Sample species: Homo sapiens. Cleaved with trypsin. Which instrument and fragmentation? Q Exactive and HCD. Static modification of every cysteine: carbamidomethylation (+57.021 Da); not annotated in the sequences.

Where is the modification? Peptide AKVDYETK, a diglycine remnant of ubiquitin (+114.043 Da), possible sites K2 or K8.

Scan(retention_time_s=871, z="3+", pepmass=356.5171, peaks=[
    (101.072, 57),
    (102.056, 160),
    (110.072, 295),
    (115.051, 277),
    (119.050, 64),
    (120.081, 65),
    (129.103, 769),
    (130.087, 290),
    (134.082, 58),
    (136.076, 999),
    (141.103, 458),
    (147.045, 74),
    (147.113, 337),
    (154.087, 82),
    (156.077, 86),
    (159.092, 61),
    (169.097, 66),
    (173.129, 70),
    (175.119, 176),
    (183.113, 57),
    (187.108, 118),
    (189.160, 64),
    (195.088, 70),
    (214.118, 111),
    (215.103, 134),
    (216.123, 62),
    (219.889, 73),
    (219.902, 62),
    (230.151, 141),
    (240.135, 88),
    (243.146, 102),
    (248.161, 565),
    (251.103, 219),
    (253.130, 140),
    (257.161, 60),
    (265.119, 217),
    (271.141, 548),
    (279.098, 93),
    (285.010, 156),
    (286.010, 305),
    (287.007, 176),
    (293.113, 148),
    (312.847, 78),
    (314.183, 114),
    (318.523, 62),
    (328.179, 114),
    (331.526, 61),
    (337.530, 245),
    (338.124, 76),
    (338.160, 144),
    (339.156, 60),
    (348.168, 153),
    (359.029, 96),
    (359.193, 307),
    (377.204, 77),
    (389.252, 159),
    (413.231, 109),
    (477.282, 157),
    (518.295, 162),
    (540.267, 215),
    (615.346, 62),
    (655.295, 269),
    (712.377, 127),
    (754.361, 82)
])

The modification is placed on K2, which gives AK[+114.0429]VDYETK. The observation of y1 at 147.113, y2 at 248.161 and y5 at 655.295 is consistent with K2 and inconsistent with K8.

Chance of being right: 0.99
Assigned peaks: 136.076 = Y immonium, 129.103 = y1-H2O, 248.161 = y2, 147.113 = y1, 359.193 = y3-H2O, 130.087 = y1-NH3, 655.295 = y5, 540.267 = y4, 102.056 = E immonium, 230.151 = y2-H2O, 314.183 = b2, 754.361 = y6, 377.204 = y3